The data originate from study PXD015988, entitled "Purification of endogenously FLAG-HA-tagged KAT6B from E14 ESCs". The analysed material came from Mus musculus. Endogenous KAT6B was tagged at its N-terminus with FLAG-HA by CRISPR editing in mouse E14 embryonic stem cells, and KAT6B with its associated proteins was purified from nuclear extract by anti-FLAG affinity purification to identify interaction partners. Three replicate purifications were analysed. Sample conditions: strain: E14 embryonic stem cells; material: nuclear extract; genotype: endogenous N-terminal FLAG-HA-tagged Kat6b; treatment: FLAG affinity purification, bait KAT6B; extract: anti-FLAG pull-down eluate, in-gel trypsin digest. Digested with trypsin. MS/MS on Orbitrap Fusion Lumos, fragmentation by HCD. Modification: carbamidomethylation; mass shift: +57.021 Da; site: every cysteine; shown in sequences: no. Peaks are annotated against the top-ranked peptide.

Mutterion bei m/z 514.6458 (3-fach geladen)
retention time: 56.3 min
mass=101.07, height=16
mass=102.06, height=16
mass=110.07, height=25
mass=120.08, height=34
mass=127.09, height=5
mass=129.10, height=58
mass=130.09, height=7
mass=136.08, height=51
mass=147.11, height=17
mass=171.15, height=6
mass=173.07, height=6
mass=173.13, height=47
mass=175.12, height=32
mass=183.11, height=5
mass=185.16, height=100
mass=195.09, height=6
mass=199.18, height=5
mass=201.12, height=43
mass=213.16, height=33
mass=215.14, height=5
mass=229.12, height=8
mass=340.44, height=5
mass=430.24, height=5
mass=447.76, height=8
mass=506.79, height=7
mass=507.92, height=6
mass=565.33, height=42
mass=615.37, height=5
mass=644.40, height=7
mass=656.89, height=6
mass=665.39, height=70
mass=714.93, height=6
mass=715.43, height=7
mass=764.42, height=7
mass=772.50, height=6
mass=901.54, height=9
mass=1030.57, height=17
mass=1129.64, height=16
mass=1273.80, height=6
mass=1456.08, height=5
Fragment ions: {"y1 +R": 175.12, "y5": 644.40, "y6 +K": 772.50, "y7 +E": 901.54, "y8 +E": 1030.57, "y9 +V": 1129.64, "y9^2": 565.33, "y11^2 +TV": 665.39, "y12^2 +V": 714.93, "b2 +LV": 213.16, "y8-H2O^2": 506.79, "y11-NH3^2": 656.89, "a2": 185.16, "int. VT-CO": 173.13, "int. VT-H2O": 183.11, "int. VT": 201.12, "int. VE": 229.12, "Imm-E": 102.06, "y12^2 iso1": 715.43}
Proposed sequence: LVTVVEEKELVKR
Certainty: 99%
Formula: C69H124N18O21; Error: -2.1 ppm; Explained intensity: 62%; Cleavages seen: 8 of 12; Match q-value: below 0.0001; Neutral mass: 1540.916 Da; Stretches of unproven order: T3-V4, E9-K12